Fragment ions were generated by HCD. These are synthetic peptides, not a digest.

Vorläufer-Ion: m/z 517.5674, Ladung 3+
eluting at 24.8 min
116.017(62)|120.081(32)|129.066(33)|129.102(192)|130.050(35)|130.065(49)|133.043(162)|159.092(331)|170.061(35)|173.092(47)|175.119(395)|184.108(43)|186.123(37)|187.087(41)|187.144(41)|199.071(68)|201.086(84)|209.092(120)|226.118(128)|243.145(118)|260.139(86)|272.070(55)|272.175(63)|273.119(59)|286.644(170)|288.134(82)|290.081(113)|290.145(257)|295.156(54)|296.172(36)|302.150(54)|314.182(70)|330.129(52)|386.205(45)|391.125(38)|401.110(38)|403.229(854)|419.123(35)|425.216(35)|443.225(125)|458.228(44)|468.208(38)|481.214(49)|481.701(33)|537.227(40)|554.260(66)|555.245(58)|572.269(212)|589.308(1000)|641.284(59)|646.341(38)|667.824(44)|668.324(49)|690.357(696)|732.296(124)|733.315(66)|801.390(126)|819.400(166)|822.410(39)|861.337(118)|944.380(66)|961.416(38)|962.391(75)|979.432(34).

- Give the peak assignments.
  175.119 [y1] | 290.145 [y2] | 403.229 [y3] | 589.308 [y4] | 295.156 [y4++] | 690.357 [y5] | 819.400 [y6] | 979.432 [y7] | 243.145 [b2] | 314.182 [b3] | 443.225 [b4] | 572.269 [b5] | 732.296 [b6] | 861.337 [b7] | 962.391 [b8] | 481.701 [b8++] | 273.119 [y2-NH3] | 386.205 [y3-NH3] | 286.644 [y4-NH3++] | 801.390 [y6-H2O] | 961.416 [y7-H2O] | 481.214 [y7-H2O++] | 226.118 [b2-NH3] | 296.172 [b3-H2O] | 425.216 [b4-H2O] | 554.260 [b5-H2O] | 555.245 [b5-NH3] | 944.380 [b8-H2O] | 173.092 [int(AE-CO)] | 201.086 [int(AE)] | 260.139 [int(TW-CO)] | 272.070 [int(EC(+57.02)-H2O)] | 288.134 [int(TW)] | 290.081 [int(EC(+57.02))] | 330.129 [int(AEE)] | 391.125 [int(C(+57.02)ET)] | 401.110 [int(EEC(+57.02)-H2O)] | 419.123 [int(EEC(+57.02))] | 133.043 [immonium C(cam)] | 159.092 [immonium W]

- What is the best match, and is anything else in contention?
  NKAEEC(+57.02)ETWIDR - 98%

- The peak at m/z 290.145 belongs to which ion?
  At m/z 290.145 the ion is y2, which denotes the last 2 residues (DR), charge 1+.